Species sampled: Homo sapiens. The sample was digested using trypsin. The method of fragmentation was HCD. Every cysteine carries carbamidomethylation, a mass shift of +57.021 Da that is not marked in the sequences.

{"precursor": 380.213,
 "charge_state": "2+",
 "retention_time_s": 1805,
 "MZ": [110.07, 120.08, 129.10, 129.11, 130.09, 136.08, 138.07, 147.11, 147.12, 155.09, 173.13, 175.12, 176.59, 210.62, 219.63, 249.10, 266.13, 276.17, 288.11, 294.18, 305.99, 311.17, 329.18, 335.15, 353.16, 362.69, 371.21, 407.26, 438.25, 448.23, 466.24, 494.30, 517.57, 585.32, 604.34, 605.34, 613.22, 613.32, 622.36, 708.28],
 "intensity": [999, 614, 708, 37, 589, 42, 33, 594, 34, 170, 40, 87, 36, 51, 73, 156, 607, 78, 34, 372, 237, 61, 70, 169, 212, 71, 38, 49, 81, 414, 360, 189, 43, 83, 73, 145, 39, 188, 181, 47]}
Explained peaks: 147.11 [y1] | 294.18 [y2] | 407.26 [y3] | 494.30 [y4] | 622.36 [y5] | 266.13 [b2] | 353.16 [b3] | 466.24 [b4] | 613.32 [b5] | 129.10 [y1-H2O] | 130.09 [y1-NH3] | 276.17 [y2-H2O] | 604.34 [y5-H2O] | 605.34 [y5-NH3] | 249.10 [b2-NH3] | 335.15 [b3-H2O] | 448.23 [b4-H2O] | 438.25 [a4] | 585.32 [a5] | 371.21 [p-H2O(2+)] | 311.17 [int. QSI-H2O] | 329.18 [int. QSI] | 110.07 [imm. H] | 120.08 [imm. F]
Plausible peptides:
#1 HQSIFK (more likely than not, 80%)
#2 HQSLFK (less likely, 15%)
Measured neutral mass: 758.411 Da